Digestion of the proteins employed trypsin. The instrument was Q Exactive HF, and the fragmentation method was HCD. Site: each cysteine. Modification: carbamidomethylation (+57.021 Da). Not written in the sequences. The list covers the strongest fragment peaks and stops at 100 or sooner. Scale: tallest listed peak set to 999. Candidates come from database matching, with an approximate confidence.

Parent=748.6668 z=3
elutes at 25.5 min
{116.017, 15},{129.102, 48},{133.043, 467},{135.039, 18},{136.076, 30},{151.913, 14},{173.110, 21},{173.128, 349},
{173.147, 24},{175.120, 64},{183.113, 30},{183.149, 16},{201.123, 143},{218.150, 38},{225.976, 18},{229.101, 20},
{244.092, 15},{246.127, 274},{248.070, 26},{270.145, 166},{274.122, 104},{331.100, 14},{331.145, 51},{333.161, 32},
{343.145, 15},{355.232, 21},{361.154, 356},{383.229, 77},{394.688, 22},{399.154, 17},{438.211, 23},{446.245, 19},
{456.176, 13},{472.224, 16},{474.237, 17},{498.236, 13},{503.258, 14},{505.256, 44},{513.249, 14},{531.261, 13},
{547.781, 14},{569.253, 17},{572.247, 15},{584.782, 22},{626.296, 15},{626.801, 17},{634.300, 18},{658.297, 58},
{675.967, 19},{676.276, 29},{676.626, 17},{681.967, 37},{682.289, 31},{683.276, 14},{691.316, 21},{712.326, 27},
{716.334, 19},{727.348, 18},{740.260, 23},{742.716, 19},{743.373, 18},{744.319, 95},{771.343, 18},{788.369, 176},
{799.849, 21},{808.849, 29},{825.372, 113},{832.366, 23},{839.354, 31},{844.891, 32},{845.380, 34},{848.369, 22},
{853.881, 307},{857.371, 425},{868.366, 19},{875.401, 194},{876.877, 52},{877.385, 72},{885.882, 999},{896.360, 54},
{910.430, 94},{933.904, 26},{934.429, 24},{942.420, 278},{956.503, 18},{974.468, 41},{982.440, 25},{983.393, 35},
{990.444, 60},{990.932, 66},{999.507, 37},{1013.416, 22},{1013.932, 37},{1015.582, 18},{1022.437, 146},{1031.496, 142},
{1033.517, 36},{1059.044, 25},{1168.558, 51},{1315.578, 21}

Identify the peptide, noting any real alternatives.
{"SLCIGPEGDM[+15.9949]HGVSPGECAVR": "very high"}

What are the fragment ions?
[(133.04, "imm C(cam)"), (173.13, "a2"), (175.12, "y1"), (183.11, "b2-H2O"), (201.12, "b2"), (246.13, "int. LC-CO"), (274.12, "int. LC"), (331.15, "int. CIG"), (333.16, "a3"), (343.15, "b3-H2O"), (361.15, "b3"), (394.69, "y7++"), (399.15, "int. PEGD"), (438.21, "y8++"), (446.25, "a4"), (474.24, "b4"), (505.26, "y4"), (513.25, "b5-H2O"), (531.26, "b5"), (584.78, "y11++"), (626.30, "y12-CH4SO++"), (626.80, "y12-CH4SO++ iso1"), (634.30, "y5"), (658.30, "y12++"), (691.32, "y6"), (712.33, "y14-CH4SO++"), (744.32, "y14++"), (771.34, "y7-NH3"), (788.37, "y7"), (799.85, "y15-H2O++"), (808.85, "y15++"), (825.37, "y16-CH4SO++"), (848.37, "y16-H2O++"), (853.88, "y17-CH4SO++"), (857.37, "y16++"), (875.40, "y8"), (876.88, "y17-H2O++"), (877.39, "y17-H2O++ iso1"), (885.88, "y17++"), (910.43, "y18-CH4SO++"), (933.90, "y18-NH3++"), (942.42, "y18++"), (974.47, "y9"), (990.44, "y19-CH4SO++"), (1013.42, "y19-H2O++"), (1013.93, "y19-NH3++"), (1022.44, "y19++"), (1031.50, "y10"), (1168.56, "y11"), (1315.58, "y12")]

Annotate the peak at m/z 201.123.
What appears at m/z 201.123 is b2, namely the first 2 residues (SL), charge 1+.